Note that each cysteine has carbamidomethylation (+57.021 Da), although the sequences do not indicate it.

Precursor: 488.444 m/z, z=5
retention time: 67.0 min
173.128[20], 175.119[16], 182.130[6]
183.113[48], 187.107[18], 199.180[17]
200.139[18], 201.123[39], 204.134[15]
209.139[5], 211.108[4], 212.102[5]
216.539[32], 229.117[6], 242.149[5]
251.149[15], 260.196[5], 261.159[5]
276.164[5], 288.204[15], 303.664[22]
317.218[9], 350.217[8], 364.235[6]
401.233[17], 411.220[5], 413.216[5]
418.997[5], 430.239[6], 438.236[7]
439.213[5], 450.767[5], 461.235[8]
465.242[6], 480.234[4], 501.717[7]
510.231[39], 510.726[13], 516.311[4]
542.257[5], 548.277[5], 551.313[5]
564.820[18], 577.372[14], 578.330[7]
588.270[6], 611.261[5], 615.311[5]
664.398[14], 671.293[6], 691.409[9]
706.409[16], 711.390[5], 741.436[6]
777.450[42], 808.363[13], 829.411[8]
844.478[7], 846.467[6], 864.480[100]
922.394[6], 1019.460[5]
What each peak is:
m/z 413.216: y3 +HEK
m/z 542.257: y4 +E
m/z 671.293: y5 +E
m/z 808.363: y6 +H
m/z 922.394: y7 +N
m/z 1019.460: y8 +P
m/z 510.231: y8(2+)
m/z 611.261: y10(2+) +SD
m/z 516.311: b9(2+)
m/z 501.717: y8-NH3(2+)
m/z 211.108: b2-NH3
m/z 438.236: b4-H2O
m/z 439.213: b4-NH3
m/z 551.313: b5-H2O
m/z 664.398: b6-H2O
m/z 401.233: b7-H2O(2+)
m/z 450.767: b8-H2O(2+)
m/z 564.820: b10-H2O(2+)
m/z 200.139: a2
m/z 350.217: internal LHV
m/z 364.235: internal LLH
Candidate sequences:
  QVDLLLHVIDASDPNHEEHEK	90%
Formula: C105H164N30O37; Intensity explained: 25%; Organism: Streptococcus mutans; Precursor neutral mass: 2437.184 Da

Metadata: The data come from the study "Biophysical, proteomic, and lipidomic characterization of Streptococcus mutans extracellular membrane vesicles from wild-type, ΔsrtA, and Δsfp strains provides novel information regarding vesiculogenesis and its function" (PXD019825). Sample species: Streptococcus mutans serotype C. Sample details: material: cytoplasmic membrane; medium: Terleckyj defined medium; genotype: wild type. Digestion enzyme: trypsin. Acquired on Q Exactive HF.